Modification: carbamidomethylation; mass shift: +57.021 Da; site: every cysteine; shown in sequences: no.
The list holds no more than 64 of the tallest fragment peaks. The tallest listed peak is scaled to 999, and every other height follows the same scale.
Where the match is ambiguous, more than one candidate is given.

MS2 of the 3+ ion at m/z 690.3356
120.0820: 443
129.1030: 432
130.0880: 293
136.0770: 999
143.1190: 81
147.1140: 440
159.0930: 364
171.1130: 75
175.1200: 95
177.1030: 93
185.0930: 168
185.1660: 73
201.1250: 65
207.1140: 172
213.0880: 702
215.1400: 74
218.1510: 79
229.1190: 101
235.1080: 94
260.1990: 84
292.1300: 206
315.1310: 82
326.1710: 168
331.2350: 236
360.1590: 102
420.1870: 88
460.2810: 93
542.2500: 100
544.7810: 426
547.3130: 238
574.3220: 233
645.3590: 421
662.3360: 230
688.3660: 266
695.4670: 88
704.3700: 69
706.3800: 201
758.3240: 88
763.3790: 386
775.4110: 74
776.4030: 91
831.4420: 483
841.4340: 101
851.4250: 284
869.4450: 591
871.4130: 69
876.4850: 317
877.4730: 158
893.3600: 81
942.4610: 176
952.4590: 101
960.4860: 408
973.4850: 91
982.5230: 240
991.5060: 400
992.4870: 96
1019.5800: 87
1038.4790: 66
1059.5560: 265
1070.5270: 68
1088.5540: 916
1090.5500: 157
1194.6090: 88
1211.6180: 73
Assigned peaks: 147.1140: y1+ +K | 260.1990: y2+ +L | 331.2350: y3+ +A | 460.2810: y4+ +E | 574.3220: y5+ +N | 645.3590: y6+ +A | 831.4420: y7+ +W | 960.4860: y8+ +E | 1059.5560: y9+ +V | 292.1300: b2+ +YQ | 420.1870: b3+ +Q | 129.1030: y1-H2O+ | 130.0880: y1-NH3+ | 942.4610: y8-H2O+ | 893.3600: b8-H2O+ | 315.1310: internal ANE | 136.0770: imm. Y | 159.0930: imm. W
Peptide call: YQQSTESSVVEWANEALK
P(correct): 99%
Chemical formula: C90H137N23O33
Monoisotopic mass: 2067.9749 Da
Backbone bonds with an ion: 11 of 17
Stretches of unproven order: Y1-Q2, S4-V9

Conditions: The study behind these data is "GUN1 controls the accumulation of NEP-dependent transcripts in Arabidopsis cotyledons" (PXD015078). Species of origin: Arabidopsis thaliana. Experimental condition: strain: Col-0; genotype: wild type; material: seedlings (cotyledons); treatment: lincomycin; time: 6 days after sowing; extract: soluble protein fraction. Proteins were subjected to digestion with trypsin. The peptides were measured on Q Exactive.